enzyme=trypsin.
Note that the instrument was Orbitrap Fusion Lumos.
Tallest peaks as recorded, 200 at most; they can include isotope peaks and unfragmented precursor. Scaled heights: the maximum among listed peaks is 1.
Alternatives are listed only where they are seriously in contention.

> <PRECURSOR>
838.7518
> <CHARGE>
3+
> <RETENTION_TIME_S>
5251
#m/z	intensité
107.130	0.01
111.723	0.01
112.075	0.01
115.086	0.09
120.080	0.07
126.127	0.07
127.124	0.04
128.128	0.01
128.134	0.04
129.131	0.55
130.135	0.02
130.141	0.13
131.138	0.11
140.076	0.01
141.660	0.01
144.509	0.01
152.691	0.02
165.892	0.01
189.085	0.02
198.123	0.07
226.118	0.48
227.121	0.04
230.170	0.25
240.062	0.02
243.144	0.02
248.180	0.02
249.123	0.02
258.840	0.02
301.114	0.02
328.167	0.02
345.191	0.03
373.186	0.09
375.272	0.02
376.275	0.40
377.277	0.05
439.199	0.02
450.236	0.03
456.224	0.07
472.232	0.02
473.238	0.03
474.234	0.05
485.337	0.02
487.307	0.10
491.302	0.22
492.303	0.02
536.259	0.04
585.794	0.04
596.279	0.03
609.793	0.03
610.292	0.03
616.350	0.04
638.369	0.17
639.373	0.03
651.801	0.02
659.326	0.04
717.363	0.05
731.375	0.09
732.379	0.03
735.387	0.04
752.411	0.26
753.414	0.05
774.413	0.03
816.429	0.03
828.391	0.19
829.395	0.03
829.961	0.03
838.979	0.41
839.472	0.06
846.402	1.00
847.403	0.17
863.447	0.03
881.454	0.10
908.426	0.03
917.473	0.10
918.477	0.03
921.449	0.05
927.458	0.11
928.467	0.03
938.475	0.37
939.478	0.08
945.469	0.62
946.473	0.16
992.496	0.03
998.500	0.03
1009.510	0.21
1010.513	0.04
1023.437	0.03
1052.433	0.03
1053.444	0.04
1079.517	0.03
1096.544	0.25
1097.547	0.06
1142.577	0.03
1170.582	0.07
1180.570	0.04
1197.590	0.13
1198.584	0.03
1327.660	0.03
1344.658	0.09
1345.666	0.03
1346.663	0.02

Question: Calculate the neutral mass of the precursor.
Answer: 2513.234 Da, the result of (m/z minus 1.00728) times 3.

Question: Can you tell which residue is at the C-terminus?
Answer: The residue is lysine (K).

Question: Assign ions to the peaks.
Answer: 376.275 [y1 +K(+229.16)], 491.302 [y2 +D], 638.369 [y3 +F], 752.411 [y4 +N], 881.454 [y5 +E], 938.475 [y6 +G], 1009.510 [y7 +A], 1096.544 [y8 +S], 1197.590 [y9 +T], 1344.658 [y10 +F], 487.307 [b2 +EK(+229.16)], 616.350 [b3 +E], 731.375 [b4 +D], 846.402 [b5 +D], 945.469 [b6 +V], 473.238 [b6(2+)], 1170.582 [b8 +PQ], 585.794 [b8(2+)], 659.326 [b9(2+) +F], 735.387 [y4-NH3], 863.447 [y5-H2O], 921.449 [y6-NH3], 1079.517 [y8-NH3], 1180.570 [y9-NH3], 828.391 [b5-H2O], 927.458 [b6-H2O], 917.473 [a6], 189.085 [int. TS], 198.123 [int. PQ-CO], 226.118 [int. PQ], 249.123 [int. FT], 301.114 [int. GEN], 373.186 [int. PQF], 474.234 [int. PQFT], 717.363 [int. K(+229.16)EDD], 120.080 [imm(F)], 230.170 [whole tag], 126.127 [reporter], 127.124 [reporter], 128.128 [reporter], 128.134 [reporter], 129.131 [reporter], 130.135 [reporter], 130.141 [reporter], 131.138 [reporter], 227.121 [int. PQ iso1], 377.277 [y1 iso1], 492.303 [y2 iso1], 639.373 [y3 iso1], 732.379 [b4 iso1], 753.414 [y4 iso1], 829.395 [b5-H2O iso1], 847.403 [b5 iso1], 918.477 [a6 iso1], 928.467 [b6-H2O iso1], 939.478 [y6 iso1], 946.473 [b6 iso1], 1010.513 [y7 iso1], 1097.547 [y8 iso1], 1198.584 [y9 iso1], 1345.666 [y10 iso1], 1346.663 [y10 iso2]

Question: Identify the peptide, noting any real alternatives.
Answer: EK(+229.16)EDDVPQFTSAGENFDK(+229.16) (almost certain)